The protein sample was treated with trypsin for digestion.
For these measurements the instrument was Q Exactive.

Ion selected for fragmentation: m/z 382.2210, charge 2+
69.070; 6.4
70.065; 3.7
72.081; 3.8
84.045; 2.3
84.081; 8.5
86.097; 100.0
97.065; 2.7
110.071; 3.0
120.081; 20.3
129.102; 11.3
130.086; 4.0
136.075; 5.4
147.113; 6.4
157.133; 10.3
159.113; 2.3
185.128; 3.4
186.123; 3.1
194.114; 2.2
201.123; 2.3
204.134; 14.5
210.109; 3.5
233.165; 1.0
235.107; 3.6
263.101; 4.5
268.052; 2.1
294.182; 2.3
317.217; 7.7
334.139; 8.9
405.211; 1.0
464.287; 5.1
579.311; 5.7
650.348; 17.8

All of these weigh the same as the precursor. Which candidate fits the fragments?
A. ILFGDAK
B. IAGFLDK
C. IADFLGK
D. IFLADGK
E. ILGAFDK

C
Count of matched b and y ions: 2 for A, 4 for B, 7 for C, 3 for D and 2 for E.

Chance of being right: 99%
Peak assignments: imm. K-NH3 at 84.081 | imm. L/I at 86.097 | imm. F at 120.081 | y1-H2O at 129.102 | y1-NH3 at 130.086 | y1 at 147.113 | a2 at 157.133 | b2 at 185.128 | y2-H2O at 186.123 | y2 at 204.134 | internal-DF-CO at 235.107 | internal-DF at 263.101 | y3 at 317.217 | internal-ADF at 334.139 | y4 at 464.287 | y5 at 579.311 | y6 at 650.348